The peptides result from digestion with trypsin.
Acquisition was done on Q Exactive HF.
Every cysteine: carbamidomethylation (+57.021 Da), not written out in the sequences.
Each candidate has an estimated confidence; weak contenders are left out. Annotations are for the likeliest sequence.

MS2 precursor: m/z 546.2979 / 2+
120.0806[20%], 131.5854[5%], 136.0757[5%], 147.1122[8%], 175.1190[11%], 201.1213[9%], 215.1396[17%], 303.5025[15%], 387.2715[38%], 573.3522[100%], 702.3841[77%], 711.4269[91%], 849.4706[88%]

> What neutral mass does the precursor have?
Evaluating 2 × (m/z − 1.00728) gives 1090.581 Da.

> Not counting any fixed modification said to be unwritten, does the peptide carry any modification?
No reportable modification.

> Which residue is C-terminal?
Arginine, i.e. R.

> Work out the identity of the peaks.
* 175.1190 = y1+ +R
* 387.2715 = y3+ +LV
* 573.3522 = y4+ +W
* 702.3841 = y5+ +E
* 849.4706 = y6+ +F
* 215.1396 = a2+
* 120.0806 = imm(F)

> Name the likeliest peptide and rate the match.
ELFEWLVR
Estimated probability: 99%

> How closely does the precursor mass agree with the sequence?
From the calculated m/z, 546.2978, an error of +0.1 ppm follows.

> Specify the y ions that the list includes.
y1, y3, y4, y5 and y6.

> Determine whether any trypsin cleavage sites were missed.
None.

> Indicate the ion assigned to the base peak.
m/z 573.3522 is identified as y4+, representing the last 4 residues (WLVR), charge 1+.